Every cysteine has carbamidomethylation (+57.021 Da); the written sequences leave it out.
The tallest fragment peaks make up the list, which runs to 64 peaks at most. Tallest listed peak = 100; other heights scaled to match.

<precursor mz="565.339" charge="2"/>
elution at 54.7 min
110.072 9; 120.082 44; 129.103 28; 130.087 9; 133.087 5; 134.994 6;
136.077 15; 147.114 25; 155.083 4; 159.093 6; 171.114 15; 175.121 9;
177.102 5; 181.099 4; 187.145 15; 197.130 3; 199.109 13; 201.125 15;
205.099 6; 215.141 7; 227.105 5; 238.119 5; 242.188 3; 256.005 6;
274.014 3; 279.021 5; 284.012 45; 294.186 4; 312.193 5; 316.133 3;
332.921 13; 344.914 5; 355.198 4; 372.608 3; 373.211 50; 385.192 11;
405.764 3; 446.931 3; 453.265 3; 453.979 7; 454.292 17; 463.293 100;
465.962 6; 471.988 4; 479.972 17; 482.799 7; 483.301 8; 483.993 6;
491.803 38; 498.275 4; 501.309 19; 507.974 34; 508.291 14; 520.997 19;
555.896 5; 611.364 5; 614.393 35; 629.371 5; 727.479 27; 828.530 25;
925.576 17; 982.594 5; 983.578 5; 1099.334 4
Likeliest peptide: FGPTLLKPEK (confident, 99%)
Modifications: none | Molecular formula: C54H88N12O14 | Calculated monoisotopic mass: 1128.6543 Da | Backbone bonds with an ion: 8 of 9 | Protein: Rho GTPase-activating protein 12 (ARHGAP12, Q8IWW6) | Protein positions: 808-817 | Protein's organism: Homo sapiens | Measured neutral mass: 1128.663 Da | Stretches of unproven order: P8-E9
Interpreted peaks: y1 147.11, y3 373.21, y4 501.31, y5 614.39, y6 727.48, y7 828.53, y8 925.58, y8++ 463.29, y9 982.59, y9++ 491.80, b2 205.10, b6 629.37, y1-H2O 129.10, y1-NH3 130.09, y3-H2O 355.20, y4-H2O 483.30, y7-H2O++ 405.76, y8-H2O++ 454.29, y9-H2O++ 482.80, b4-H2O 385.19, b5-H2O 498.28, b6-H2O 611.36, a2 177.10, int GP 155.08, int PT-CO 171.11, int PT-H2O 181.10, int TL-CO 187.15, int TL-H2O 197.13, int PT 199.11, int TL 215.14, int PE 227.11, int LK 242.19, int PTL-H2O 294.19, int PTL 312.19, immonium F 120.08

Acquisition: Species of origin: Homo sapiens. Acquired with HCD fragmentation.